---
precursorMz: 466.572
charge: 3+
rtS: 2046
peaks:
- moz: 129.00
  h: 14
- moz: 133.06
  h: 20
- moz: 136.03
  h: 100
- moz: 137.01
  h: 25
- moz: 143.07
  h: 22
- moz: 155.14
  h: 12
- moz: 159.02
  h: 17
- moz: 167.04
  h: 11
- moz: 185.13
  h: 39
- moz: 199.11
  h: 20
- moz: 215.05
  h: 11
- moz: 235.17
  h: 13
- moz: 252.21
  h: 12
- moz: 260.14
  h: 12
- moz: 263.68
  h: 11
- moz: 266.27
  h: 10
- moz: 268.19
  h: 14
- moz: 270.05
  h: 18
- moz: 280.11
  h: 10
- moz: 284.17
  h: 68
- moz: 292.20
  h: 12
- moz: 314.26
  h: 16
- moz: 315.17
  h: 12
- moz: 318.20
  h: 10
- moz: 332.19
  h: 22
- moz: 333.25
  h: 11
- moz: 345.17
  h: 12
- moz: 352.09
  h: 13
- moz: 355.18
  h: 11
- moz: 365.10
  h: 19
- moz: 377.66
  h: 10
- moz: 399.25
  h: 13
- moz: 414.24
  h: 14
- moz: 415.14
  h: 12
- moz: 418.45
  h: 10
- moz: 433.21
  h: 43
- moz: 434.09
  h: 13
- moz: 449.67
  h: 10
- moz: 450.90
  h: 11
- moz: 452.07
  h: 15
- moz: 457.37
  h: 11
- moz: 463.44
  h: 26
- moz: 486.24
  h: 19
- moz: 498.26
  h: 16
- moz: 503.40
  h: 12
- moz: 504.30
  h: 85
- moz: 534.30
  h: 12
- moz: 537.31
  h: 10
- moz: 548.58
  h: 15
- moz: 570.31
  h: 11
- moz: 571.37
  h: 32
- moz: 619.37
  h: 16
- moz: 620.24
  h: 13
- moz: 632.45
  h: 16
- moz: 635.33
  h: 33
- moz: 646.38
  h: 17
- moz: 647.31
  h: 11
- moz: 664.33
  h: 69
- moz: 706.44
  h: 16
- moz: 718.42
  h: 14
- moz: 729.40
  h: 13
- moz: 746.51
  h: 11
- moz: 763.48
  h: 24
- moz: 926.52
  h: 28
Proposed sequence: VSDGIYQHVDVR(+10.01)
Estimated probability: 99%
Other candidates: none
Mods: a heavy SILAC label on R12
Elemental formula: C54[13C]6H94N14[15N]4O20
Matched intensity: 27%
Cleavages seen: 5 of 11
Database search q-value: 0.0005
From protein: Transcription elongation factor SPT6 (SUPT6H, Q7KZ85)
Species: Homo sapiens
Measured neutral mass: 1396.694 Da
What each peak is: imm. Y at 136.03; y1+ at 185.13; y2+ at 284.17; b6++ or y5++ at 318.20; y3+ at 399.25; b8++ at 450.90; y4+ at 498.26; y5+ or b6+ at 635.33; y6+ or b7+ at 763.48; y7+ at 926.52

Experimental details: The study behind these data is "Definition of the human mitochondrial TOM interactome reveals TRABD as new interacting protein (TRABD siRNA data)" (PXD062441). The biological material was derived from Homo sapiens. Experimental condition: strain: HEK293 Flp-In T-REx; material: whole cell lysate; medium: SILAC DMEM high glucose with 10% dialyzed FBS; time: 72 h after siRNA transfection; silac mix: TRABD siRNA versus non-targeting siRNA. For digestion, trypsin was used. Fragmentation by HCD; spectra measured on Orbitrap Ascend. Expect fragment mass errors of up to 0.5 m/z.